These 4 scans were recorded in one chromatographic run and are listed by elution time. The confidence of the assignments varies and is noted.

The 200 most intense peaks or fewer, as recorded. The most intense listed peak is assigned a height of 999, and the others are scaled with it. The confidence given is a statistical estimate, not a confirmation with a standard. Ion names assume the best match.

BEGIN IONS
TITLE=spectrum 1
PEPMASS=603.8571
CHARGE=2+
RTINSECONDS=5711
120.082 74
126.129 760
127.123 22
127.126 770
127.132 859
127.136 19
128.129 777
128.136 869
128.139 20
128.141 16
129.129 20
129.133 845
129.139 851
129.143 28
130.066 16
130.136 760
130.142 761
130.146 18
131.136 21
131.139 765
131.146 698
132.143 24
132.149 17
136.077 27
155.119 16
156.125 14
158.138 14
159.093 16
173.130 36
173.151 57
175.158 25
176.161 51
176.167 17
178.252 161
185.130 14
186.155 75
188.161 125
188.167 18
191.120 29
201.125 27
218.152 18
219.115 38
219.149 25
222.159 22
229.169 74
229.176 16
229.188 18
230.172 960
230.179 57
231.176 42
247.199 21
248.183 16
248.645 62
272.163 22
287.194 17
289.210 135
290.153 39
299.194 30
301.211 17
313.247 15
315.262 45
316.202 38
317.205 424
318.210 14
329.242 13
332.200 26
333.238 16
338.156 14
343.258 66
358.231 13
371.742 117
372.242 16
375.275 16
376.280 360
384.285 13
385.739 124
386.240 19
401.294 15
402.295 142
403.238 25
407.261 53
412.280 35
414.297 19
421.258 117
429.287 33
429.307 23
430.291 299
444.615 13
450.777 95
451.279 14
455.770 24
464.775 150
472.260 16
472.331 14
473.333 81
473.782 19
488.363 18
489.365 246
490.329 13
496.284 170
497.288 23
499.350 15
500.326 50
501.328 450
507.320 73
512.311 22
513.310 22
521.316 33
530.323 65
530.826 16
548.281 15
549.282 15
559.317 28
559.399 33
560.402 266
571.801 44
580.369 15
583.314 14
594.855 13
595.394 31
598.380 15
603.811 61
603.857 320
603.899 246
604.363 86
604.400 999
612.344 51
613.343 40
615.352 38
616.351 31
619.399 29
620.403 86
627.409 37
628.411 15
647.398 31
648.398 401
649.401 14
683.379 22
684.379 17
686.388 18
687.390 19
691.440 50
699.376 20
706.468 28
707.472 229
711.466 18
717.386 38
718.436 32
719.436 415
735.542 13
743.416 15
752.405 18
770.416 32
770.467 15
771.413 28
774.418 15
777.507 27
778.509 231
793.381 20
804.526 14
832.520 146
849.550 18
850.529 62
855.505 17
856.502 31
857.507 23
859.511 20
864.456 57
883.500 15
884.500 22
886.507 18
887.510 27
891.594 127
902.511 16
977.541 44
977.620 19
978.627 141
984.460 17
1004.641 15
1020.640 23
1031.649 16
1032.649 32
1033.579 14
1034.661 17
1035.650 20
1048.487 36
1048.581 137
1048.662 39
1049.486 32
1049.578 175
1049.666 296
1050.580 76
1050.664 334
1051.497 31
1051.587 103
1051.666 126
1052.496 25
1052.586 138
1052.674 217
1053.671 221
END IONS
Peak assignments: -
Suggested sequence: not identified

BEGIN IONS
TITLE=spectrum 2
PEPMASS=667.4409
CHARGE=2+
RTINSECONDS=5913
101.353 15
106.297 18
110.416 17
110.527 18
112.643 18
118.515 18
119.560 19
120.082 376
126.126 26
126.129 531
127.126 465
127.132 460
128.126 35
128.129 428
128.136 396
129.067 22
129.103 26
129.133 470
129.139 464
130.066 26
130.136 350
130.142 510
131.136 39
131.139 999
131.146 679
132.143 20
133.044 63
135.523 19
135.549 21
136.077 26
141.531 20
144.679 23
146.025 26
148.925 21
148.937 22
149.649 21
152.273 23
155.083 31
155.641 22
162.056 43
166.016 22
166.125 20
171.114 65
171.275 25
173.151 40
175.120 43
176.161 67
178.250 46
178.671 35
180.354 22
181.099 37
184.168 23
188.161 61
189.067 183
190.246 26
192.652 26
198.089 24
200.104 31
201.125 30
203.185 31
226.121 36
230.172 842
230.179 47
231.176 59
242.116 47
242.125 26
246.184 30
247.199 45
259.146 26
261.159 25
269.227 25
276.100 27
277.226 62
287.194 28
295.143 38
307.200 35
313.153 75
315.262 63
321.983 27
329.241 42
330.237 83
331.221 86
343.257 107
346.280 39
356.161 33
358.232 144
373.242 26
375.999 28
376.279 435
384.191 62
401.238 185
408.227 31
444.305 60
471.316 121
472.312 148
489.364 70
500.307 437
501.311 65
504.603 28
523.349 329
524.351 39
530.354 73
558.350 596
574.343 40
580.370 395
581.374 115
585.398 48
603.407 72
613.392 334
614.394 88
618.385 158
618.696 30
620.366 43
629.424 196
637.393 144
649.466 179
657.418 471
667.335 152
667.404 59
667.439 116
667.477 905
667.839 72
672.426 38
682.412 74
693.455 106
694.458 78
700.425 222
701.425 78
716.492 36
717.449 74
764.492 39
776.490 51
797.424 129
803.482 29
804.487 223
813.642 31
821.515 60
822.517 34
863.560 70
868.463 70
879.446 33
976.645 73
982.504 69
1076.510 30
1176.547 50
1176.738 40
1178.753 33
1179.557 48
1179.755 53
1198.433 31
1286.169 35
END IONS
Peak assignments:
mz,ion
376.279,y(1)
489.364,y(2)
603.407,y(3)
716.492,y(4)
863.560,y(5)
976.645,y(6)
358.232,b(1)
471.316,b(2)
618.385,b(3)
585.398,y(3)-H2O
330.237,a(1)
667.439,precursor^2
120.082,Imm-F
230.172,intact tag
126.126,reporter
126.129,reporter
127.126,reporter
127.132,reporter
128.126,reporter
128.129,reporter
128.136,reporter
129.133,reporter
129.139,reporter
130.136,reporter
130.142,reporter
131.136,reporter
131.139,reporter
131.146,reporter
132.143,reporter M+1
231.176,intact tag M+1
Suggested sequence: [TMT6plex]-QIFINLK[TMT6plex], 0.80

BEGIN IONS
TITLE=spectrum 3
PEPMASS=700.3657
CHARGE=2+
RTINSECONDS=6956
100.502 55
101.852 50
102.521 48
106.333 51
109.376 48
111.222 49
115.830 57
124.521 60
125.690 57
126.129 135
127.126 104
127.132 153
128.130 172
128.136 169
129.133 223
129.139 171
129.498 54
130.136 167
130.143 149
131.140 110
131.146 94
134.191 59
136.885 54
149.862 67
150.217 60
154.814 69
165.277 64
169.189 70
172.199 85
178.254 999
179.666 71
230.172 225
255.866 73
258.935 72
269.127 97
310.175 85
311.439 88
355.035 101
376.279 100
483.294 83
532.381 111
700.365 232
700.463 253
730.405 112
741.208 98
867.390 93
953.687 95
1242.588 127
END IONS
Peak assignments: -
Suggested sequence: none found

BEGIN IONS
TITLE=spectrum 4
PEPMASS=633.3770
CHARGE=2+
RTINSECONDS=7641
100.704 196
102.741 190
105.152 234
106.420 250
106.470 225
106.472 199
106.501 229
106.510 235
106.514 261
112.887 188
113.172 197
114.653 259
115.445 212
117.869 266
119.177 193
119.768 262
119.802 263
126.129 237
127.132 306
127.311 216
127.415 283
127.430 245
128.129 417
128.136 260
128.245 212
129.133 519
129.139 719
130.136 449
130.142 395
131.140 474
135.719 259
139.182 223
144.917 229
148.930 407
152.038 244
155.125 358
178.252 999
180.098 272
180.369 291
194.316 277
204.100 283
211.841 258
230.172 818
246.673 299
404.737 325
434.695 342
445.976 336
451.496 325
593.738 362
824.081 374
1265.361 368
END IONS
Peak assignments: -
Suggested sequence: unassigned

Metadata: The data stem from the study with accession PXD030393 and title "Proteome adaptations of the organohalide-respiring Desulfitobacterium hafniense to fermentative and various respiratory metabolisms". Origin (species): Desulfitobacterium hafniense DCB-2. The sample: strain: DCB-2; material: cells; extract: OFF-Gel peptide fraction; fraction: 12. The protease used was trypsin. MS2 spectra: HCD, acquired on Orbitrap Fusion Lumos.